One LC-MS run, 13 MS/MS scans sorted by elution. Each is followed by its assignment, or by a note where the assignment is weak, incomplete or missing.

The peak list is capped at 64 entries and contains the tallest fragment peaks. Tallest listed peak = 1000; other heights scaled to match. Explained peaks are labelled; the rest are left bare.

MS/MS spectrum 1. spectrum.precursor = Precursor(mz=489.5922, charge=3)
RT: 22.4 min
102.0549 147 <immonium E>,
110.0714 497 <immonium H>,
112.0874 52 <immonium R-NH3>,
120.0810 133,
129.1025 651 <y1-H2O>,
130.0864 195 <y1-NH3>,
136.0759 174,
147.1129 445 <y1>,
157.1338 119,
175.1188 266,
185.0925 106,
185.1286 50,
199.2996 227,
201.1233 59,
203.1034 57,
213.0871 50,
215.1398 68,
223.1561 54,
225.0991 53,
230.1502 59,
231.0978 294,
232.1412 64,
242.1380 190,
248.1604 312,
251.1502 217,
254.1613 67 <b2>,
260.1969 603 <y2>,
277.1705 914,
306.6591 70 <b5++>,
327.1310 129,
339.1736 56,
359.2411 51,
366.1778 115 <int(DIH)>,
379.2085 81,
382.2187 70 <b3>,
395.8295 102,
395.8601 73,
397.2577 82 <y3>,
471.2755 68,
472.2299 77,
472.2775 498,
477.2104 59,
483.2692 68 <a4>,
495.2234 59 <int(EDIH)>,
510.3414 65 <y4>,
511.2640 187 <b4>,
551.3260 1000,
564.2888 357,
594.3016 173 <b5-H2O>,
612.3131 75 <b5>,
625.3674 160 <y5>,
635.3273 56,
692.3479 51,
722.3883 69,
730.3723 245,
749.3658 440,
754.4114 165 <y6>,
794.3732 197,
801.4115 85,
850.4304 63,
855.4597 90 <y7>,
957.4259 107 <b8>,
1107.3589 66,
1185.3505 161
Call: PRQETTEDIHIK
How sure: 0.99
Molecular formula: C62H103N19O22

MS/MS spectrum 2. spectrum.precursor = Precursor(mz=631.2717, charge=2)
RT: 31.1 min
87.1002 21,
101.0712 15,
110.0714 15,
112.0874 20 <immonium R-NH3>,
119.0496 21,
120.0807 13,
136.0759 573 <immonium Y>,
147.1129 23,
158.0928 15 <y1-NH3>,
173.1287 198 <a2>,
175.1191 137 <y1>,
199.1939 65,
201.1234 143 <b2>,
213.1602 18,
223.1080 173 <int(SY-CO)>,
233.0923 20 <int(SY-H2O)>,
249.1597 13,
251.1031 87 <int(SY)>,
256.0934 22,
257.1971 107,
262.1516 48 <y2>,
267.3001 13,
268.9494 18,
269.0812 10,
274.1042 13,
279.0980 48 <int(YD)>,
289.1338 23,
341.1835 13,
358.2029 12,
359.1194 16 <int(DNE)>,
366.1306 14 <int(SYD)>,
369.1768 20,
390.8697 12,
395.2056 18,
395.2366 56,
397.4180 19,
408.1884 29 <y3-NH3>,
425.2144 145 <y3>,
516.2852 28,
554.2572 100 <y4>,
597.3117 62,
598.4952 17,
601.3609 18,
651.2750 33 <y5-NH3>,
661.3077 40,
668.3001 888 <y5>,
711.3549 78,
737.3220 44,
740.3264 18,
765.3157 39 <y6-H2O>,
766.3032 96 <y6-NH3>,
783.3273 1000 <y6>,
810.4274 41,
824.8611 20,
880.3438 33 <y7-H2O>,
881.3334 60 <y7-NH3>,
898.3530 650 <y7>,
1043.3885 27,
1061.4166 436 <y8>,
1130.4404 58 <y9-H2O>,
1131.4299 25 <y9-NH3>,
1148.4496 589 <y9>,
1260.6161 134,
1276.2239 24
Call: ISYDDNEYSR
How sure: 0.99
Molecular formula: C53H76N14O22

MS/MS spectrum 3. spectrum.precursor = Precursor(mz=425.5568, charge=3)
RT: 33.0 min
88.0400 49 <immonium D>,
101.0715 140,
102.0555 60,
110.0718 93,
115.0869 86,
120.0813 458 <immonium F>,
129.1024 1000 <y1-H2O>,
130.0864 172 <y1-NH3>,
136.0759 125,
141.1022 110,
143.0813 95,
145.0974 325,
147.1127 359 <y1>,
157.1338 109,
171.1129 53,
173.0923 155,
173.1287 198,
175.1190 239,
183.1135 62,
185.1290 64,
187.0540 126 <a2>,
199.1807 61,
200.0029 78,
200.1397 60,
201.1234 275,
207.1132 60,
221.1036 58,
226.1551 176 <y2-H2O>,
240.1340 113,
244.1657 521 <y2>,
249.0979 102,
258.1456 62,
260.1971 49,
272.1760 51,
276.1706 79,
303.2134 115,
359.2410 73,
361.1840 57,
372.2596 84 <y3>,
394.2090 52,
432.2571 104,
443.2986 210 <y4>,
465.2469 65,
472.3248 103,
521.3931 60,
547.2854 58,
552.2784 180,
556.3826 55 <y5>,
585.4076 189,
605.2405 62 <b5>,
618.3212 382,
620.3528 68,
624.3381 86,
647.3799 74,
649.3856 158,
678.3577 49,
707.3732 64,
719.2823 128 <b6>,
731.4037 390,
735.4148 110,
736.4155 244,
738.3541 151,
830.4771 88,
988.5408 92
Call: C[+39.9949]AFKDNLAKPK
How sure: 0.70

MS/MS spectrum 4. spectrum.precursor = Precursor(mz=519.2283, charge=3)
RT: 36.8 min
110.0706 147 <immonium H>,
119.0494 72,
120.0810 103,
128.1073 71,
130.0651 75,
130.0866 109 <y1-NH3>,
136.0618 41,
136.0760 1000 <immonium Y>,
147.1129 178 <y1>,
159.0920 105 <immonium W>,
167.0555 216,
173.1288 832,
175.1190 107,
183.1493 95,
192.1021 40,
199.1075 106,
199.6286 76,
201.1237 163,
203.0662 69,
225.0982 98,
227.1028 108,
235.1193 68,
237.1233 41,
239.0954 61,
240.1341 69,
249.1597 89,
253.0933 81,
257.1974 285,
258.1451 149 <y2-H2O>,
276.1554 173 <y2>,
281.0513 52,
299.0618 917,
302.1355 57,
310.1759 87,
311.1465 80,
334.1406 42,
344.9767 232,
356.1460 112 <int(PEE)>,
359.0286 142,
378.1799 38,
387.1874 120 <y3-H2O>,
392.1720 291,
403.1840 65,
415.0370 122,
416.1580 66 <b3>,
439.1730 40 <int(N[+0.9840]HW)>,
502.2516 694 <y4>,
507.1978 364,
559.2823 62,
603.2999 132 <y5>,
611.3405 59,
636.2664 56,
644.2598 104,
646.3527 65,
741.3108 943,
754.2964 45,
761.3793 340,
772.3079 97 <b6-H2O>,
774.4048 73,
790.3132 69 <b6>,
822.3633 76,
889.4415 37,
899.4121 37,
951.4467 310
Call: YN[+0.9840]HWSTYTPEEK
How sure: 0.95
Molecular formula: C71H94N16O24

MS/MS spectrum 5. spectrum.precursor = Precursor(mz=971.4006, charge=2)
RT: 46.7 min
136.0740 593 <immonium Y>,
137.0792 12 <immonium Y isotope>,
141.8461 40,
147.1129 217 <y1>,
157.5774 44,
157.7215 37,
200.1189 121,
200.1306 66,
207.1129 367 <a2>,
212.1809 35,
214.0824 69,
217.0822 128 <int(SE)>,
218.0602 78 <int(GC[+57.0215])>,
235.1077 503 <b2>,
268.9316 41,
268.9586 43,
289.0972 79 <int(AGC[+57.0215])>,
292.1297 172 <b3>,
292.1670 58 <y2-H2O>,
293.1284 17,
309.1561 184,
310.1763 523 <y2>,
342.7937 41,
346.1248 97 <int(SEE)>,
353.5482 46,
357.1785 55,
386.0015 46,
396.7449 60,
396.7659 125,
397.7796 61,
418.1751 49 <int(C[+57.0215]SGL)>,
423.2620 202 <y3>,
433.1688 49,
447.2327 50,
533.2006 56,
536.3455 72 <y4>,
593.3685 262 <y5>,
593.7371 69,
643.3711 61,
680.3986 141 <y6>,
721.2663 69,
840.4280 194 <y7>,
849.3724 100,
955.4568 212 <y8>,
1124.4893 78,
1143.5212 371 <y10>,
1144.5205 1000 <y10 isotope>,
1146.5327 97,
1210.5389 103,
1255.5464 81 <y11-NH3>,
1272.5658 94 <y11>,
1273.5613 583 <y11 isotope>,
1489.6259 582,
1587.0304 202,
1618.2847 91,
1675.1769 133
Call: YAGC[+57.0215]SEEGMDC[+57.0215]SGLIYK selected as M+2
How sure: 0.99
Molecular formula: C80H122N20O30S3

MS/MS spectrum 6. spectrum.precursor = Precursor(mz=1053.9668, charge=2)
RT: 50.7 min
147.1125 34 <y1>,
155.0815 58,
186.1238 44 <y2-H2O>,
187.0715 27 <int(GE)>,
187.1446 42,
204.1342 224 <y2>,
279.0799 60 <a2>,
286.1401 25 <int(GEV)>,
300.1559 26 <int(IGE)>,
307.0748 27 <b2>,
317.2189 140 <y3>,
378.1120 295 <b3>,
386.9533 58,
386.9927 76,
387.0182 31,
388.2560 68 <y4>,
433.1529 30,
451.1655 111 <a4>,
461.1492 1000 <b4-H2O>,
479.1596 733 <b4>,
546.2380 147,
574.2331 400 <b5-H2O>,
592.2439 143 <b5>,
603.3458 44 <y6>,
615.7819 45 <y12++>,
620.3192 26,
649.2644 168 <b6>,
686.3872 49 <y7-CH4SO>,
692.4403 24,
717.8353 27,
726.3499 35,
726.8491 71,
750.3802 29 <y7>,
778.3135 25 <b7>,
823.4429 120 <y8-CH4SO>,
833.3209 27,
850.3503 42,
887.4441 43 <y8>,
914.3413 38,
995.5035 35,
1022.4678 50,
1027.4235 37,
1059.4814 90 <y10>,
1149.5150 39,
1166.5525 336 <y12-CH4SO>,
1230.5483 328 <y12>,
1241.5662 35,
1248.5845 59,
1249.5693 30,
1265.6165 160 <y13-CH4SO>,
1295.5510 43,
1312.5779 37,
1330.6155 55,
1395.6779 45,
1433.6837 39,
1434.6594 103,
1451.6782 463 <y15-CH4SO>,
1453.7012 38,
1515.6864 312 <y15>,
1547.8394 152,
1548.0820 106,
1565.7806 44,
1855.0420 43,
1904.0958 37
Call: C[+39.9949]YATIGEVGNGDHM[+15.9949]NTALGK
How sure: 0.75

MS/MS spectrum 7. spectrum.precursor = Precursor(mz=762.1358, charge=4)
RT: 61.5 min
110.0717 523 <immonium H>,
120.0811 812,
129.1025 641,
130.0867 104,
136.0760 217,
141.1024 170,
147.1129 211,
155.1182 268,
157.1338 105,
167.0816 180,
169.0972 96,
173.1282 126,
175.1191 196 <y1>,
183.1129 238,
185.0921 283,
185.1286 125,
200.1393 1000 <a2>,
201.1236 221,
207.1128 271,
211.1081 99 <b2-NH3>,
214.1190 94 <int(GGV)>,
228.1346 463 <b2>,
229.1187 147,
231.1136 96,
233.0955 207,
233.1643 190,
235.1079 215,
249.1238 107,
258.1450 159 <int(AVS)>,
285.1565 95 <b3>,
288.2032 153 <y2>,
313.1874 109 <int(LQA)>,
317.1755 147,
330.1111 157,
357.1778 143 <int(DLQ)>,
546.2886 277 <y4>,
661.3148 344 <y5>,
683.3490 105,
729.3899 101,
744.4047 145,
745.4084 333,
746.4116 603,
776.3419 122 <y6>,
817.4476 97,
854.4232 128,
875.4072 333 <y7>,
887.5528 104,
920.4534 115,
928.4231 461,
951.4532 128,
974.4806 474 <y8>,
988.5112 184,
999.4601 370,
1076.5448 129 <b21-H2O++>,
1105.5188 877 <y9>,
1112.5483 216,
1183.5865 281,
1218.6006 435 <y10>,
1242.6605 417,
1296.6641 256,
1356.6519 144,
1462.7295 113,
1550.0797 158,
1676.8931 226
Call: NIGGVQVAHDLQAVSAEHLMVVDDEEIR selected as M+1
How sure: 0.90
Molecular formula: C129H210N38O45S

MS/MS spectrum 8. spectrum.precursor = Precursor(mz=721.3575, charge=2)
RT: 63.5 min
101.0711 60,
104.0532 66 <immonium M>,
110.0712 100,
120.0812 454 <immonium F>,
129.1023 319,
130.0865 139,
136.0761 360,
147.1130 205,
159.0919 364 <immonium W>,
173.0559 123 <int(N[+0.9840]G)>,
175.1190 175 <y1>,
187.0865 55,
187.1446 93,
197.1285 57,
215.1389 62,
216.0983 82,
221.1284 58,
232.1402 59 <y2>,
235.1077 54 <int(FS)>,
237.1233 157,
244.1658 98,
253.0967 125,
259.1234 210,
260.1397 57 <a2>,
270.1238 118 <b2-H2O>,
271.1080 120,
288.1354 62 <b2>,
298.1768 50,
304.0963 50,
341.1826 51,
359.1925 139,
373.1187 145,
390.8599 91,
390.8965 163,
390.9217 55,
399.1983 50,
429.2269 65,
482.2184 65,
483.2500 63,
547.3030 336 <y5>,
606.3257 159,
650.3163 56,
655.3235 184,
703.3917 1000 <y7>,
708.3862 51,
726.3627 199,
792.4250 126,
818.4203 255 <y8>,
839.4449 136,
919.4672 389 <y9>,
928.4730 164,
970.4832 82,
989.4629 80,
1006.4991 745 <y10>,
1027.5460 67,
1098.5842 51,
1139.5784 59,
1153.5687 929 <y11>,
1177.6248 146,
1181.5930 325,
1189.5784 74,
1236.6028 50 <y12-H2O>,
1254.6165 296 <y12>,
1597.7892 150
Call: WTFSTN[+0.9840]GVAIMGR selected as M+1
How sure: 0.65

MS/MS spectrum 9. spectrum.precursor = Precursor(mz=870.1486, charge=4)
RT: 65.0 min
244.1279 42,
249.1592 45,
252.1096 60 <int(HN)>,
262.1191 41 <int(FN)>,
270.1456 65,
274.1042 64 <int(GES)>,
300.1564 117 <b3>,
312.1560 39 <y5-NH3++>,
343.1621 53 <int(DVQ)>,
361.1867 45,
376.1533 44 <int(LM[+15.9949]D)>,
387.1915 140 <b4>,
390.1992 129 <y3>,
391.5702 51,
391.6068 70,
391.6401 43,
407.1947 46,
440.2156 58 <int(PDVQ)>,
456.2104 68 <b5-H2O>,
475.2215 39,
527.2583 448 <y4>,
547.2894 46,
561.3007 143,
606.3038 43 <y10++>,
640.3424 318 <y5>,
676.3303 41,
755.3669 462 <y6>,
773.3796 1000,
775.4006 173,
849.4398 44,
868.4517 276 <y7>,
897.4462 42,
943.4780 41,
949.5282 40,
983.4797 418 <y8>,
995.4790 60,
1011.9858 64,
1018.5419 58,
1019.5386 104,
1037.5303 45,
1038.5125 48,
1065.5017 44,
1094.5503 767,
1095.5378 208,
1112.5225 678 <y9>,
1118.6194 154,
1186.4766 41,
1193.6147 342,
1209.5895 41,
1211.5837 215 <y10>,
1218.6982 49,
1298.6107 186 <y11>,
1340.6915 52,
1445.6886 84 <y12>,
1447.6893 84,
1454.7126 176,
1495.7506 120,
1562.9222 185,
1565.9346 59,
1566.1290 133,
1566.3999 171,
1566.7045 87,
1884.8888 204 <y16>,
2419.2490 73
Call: LGESSLM[+15.9949]DFNMDVHPDVQFSVEDIDIHNEK selected as M+1
How sure: 0.45
Other contenders: LGESSLMDFNM[+15.9949]DVHPDVQFSVEDIDIHNEK selected as M+1, 0.40

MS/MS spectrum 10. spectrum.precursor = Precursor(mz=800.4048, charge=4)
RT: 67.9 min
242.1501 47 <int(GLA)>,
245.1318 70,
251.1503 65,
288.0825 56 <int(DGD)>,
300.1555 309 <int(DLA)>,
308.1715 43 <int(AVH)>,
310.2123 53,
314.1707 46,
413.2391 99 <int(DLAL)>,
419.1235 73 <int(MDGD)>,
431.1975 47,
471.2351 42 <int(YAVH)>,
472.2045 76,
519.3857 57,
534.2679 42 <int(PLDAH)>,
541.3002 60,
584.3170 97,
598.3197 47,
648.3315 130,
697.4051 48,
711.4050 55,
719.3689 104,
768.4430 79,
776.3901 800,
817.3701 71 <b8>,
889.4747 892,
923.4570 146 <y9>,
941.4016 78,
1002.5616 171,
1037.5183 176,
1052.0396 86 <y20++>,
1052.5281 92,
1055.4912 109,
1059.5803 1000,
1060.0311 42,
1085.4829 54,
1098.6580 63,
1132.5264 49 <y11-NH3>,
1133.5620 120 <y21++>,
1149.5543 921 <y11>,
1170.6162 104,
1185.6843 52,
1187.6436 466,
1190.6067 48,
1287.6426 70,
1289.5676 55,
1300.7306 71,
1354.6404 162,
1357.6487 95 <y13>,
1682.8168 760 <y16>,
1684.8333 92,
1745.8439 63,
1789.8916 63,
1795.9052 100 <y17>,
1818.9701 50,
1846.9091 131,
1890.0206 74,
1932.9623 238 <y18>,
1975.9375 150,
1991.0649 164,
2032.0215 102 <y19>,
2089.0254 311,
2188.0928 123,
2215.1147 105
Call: TLMDGDLALYAVHLPLDAHPEYGNNSGLAK selected as M+3
How sure: 0.90
Molecular formula: C142H219N37O45S

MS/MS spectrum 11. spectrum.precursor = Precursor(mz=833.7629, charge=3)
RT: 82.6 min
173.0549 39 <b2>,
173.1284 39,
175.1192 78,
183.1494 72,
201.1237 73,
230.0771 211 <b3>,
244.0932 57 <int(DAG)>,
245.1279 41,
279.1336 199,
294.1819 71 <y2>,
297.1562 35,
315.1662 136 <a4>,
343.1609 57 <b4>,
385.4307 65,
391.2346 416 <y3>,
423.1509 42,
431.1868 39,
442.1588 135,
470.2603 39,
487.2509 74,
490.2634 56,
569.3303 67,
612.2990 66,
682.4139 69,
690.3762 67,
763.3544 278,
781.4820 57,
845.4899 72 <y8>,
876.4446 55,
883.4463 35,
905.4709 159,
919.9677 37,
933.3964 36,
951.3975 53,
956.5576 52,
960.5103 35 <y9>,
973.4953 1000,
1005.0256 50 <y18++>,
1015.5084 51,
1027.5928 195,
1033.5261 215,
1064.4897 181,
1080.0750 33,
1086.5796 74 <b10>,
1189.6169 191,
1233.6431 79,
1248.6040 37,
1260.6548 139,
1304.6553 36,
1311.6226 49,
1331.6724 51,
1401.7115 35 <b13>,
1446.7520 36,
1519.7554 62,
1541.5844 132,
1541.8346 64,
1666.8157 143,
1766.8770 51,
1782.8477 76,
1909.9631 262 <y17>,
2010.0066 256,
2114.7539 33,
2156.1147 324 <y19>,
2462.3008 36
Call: N[+0.9840]GGIFVDIIRDEAHDAGLNVPFK selected as M+1
How sure: 0.90
Molecular formula: C112H172N30O35

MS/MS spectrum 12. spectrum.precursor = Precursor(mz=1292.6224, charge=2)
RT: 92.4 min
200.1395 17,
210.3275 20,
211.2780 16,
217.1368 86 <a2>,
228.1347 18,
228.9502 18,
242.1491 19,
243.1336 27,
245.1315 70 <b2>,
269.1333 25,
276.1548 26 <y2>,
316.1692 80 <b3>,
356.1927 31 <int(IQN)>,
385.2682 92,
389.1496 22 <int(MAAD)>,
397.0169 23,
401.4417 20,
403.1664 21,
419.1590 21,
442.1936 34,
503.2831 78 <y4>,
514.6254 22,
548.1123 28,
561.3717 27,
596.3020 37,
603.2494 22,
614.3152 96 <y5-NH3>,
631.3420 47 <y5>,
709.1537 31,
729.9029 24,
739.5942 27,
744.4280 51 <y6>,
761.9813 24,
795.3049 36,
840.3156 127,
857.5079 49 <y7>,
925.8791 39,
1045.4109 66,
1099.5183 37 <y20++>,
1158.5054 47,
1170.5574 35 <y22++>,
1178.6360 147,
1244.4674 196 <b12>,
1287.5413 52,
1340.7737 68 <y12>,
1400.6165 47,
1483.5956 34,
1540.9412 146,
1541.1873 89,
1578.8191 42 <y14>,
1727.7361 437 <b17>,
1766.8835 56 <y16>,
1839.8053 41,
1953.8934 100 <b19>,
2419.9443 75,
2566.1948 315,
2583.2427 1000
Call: IMAADSNDSTTDAILADIIQNLEK, carrying a sodium ion in place of a proton (+21.982 Da) at an undetermined site
How sure: 0.40

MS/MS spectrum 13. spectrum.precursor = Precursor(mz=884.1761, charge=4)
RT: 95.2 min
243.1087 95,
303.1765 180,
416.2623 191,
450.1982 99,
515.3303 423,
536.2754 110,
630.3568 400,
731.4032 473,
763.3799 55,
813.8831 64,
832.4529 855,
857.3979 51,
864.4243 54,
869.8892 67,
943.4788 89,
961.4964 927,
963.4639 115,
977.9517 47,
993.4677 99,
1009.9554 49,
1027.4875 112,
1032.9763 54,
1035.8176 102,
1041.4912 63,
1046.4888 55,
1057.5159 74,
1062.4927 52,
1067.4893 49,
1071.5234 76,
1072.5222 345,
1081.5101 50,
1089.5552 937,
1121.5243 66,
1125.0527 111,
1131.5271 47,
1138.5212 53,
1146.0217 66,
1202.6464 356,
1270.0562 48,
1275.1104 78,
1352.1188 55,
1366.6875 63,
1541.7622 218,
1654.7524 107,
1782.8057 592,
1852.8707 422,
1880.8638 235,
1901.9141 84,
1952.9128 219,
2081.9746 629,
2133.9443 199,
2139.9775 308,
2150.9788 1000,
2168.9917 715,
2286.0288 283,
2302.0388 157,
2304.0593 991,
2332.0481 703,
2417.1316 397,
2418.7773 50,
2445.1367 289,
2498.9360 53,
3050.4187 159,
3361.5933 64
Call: unidentified

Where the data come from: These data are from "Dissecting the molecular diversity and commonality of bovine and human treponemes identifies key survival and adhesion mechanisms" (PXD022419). Experimental condition: organism: Treponema phagedenis; material: cell pellet. Digestion was done with trypsin. What were the spectra measured on? Q Exactive.